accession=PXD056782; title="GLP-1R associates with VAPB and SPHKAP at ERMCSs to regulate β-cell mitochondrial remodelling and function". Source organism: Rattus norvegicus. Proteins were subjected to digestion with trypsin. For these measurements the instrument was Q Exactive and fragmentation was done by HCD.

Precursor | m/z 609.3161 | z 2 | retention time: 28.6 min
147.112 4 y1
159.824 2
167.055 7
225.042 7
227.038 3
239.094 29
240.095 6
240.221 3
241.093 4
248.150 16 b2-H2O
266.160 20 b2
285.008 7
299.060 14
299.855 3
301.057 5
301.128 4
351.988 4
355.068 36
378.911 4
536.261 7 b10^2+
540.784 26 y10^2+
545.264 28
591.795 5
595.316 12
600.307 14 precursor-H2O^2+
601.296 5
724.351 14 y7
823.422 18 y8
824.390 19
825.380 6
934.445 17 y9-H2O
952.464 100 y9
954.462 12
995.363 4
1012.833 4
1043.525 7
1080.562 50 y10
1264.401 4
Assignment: HKEVEAAQGVK + a sodium ion in place of a proton (+21.982 Da) (site open) (probable)
Precursor neutral mass: 1216.618 Da